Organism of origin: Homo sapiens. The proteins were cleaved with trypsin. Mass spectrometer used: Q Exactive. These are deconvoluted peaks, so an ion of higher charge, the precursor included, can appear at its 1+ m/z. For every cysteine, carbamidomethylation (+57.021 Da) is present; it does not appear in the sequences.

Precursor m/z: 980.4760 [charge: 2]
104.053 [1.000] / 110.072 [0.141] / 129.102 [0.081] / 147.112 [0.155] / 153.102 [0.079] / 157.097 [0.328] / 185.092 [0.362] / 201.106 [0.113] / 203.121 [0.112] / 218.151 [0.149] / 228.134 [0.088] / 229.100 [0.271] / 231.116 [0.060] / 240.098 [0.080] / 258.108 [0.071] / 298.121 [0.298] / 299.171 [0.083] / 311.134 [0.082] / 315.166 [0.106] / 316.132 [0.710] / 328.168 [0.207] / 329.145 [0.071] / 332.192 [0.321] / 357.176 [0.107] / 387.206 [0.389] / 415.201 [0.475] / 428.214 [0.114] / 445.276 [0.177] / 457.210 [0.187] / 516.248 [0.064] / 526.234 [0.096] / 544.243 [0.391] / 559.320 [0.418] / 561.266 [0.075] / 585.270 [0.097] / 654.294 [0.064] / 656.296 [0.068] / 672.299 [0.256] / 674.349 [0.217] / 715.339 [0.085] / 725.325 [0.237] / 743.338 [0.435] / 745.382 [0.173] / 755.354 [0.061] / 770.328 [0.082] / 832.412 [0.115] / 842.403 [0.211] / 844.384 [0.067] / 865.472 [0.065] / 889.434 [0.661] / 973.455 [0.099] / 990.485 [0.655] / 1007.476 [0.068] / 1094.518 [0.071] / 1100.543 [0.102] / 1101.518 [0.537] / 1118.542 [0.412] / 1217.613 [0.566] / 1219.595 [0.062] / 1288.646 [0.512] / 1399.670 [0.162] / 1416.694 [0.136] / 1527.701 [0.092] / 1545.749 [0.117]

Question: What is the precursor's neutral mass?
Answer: Mass (neutral) 1958.937 Da, computed as (m/z − 1.00728) × 2.

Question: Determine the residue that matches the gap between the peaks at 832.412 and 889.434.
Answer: A residue mass of 57.021, that of glycine (G), matches the observed gap of 57.022.

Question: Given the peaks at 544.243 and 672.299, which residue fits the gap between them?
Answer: The spacing of 128.056 matches glutamine (Q), whose residue mass is 128.059.

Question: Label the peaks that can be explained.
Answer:
imm M: 104.053
y1-H2O: 129.102
y1: 147.112
a2: 157.097
b2: 185.092
internal PM-CO: 201.106
internal MV-CO: 203.121
y2: 218.151
internal VQ: 228.134
internal PM: 229.100
internal MV: 231.116
internal EQ-H2O: 240.098
internal EQ: 258.108
b3-H2O: 298.121
internal QAV: 299.171
internal EQA-H2O: 311.134
y3-NH3: 315.166
b3: 316.132
internal PMV: 328.168
internal EQA: 329.145
y3: 332.192
internal VEQ: 357.176
a4: 387.206
b4: 415.201
internal VEQA: 428.214
y4: 445.276
internal PMVE: 457.210
a5: 516.248
b5-H2O: 526.234
b5: 544.243
y5: 559.320
internal PMVEQ: 585.270
b6-H2O: 654.294
b6: 672.299
y6: 674.349
a7: 715.339
b7-H2O: 725.325
b7: 743.338
y7: 745.382
y8: 832.412
b8: 842.403
y9: 889.434
y10-NH3: 973.455
y10: 990.485
y11-NH3: 1101.518
y11: 1118.542
y12: 1217.613
y13: 1288.646
y14-NH3: 1399.670
y14: 1416.694
y15: 1545.749

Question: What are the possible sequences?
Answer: SPMVEQAVQTGSADNLNAK
P(correct): 99%